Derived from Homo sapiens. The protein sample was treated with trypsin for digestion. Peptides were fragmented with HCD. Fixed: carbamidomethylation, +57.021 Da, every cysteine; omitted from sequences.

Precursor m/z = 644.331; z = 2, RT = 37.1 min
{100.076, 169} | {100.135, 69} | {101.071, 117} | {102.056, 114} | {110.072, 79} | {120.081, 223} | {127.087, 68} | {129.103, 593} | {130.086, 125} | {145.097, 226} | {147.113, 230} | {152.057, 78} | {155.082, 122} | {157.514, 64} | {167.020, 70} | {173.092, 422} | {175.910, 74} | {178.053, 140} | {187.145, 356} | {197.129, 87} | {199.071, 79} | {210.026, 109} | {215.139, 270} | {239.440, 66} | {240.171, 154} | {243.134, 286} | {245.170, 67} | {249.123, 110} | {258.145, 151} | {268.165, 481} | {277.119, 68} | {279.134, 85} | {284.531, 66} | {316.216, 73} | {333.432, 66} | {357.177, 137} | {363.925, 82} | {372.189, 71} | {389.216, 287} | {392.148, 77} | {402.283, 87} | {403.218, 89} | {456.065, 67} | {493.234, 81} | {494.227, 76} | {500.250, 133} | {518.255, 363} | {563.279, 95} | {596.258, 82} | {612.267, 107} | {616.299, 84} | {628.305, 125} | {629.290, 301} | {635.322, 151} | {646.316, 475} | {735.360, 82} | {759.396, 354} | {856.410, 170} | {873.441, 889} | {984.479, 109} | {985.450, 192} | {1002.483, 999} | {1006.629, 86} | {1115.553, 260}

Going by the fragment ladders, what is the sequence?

Neutral precursor mass: 1286.647 Da, from m/z 644.331 at charge 2+.

The y ions, taken from the C-terminus, build up from water plus a proton (19.018):
y1 147.113: +128.095 = K
y3 389.216: +242.103 = maybe N + Q; order not shown
y4 518.255: +129.039 = E
y5 646.316: +128.061 = Q
y6 759.396: +113.080 = L/I
y7 873.441: +114.045 = N
y8 1002.483: +129.042 = E
y9 1115.553: +113.070 = L/I
Gap from the last y ion to MH+: 172.10 = maybe A + T; order not shown

Reading, N- to C-terminus: [172.10 Da]LENLQE[242.103 Da]K (unresolved stretches are given as masses). Mass does not tell L from I, so L stands for either.

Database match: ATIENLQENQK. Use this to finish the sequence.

172.10 = AT (calculated 172.085)
242.103 = NQ (calculated 242.102)
Calculated mass 1286.647 Da; observed 1286.647 Da.

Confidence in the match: 99%
Ion assignments: 101.071 imm Q | 102.056 imm E | 129.103 y1-18 | 130.086 y1-17 | 145.097 a2 | 147.113 y1 | 155.082 b2-18 | 173.092 b2 | 187.145 internal TI-28 | 197.129 internal TI-18 | 215.139 internal TI | 243.134 internal IE | 258.145 y2-17 | 268.165 b3-18 | 357.177 internal IEN | 372.189 y3-17 | 389.216 y3 | 493.234 y8-17^2+ | 500.250 y4-18 | 518.255 y4 | 628.305 y5-18 | 629.290 y5-17 | 635.322 precursor-18^2+ | 646.316 y5 | 759.396 y6 | 856.410 y7-17 | 873.441 y7 | 984.479 y8-18 | 985.450 y8-17 | 1002.483 y8 | 1115.553 y9